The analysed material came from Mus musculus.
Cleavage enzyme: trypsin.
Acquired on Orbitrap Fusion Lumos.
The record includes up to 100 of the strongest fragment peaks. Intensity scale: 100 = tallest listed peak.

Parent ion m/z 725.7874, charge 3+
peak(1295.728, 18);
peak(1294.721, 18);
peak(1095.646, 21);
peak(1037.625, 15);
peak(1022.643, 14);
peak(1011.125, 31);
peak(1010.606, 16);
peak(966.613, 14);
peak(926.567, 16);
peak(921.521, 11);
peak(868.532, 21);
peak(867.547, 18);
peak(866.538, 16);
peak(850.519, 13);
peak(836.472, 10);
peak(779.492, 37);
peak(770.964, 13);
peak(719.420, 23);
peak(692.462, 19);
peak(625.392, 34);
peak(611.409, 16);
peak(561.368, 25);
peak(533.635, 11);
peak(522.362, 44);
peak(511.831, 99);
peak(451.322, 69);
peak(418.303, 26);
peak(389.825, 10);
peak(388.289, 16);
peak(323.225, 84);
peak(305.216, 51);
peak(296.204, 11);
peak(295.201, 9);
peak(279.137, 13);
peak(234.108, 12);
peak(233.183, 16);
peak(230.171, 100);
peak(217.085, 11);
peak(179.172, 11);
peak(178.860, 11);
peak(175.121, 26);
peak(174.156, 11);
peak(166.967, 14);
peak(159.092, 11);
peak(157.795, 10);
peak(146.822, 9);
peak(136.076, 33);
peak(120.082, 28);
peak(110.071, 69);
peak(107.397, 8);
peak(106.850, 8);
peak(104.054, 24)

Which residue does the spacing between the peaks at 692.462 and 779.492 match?
The spacing comes out at 87.030. That corresponds to serine (S), residue mass 87.032.

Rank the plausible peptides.
[+304.2071]-GK[+304.2071]LDVQFSGLAK[+304.2071]
Est. probability: 0.99
Other candidates: nothing close

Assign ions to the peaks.
451.32	y1
522.36	y2
692.46	y4
779.49	y5
926.57	y6
1022.64	b4
511.83	b4++
561.37	b5++
625.39	b6++
770.96	b9++
120.08	imm F
305.22	cleaved tag